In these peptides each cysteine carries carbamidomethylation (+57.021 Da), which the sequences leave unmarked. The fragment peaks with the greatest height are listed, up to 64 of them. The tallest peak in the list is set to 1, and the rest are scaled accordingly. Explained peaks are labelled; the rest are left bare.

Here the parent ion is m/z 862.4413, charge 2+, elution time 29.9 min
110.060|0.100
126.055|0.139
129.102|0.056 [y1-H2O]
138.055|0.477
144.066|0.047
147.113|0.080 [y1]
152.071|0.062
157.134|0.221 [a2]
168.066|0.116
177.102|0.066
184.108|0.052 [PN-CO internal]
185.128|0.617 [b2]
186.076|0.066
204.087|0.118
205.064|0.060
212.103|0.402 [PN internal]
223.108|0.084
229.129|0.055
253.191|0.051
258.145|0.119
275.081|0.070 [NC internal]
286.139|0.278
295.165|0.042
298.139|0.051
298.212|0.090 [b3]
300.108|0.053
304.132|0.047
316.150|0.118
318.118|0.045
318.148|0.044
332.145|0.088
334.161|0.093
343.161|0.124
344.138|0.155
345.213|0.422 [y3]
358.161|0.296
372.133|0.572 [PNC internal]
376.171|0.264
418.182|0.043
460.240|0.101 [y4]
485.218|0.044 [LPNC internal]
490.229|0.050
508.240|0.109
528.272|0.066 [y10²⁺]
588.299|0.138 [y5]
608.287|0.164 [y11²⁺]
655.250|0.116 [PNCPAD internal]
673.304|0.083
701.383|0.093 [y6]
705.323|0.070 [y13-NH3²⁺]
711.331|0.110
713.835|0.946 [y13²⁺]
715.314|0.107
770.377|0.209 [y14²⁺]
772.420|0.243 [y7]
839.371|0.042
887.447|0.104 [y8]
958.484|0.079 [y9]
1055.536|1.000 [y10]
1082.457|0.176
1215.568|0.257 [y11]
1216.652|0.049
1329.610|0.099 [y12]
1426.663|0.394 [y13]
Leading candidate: ALLPNCPADAIQDPTK - 99%
Modifications: only the fixed ones | Precursor mass error: +4.0 ppm | Matched intensity: 62% | Bond coverage: 13 of 15 | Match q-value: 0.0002 | Observed mass: 1722.868 Da | Peptide ends: one end was not made by the enzyme

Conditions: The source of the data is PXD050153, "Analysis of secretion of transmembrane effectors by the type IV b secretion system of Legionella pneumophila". Sample species: Legionella pneumophila. The protease used was trypsin. The instrument was Q Exactive, and the fragmentation method was HCD.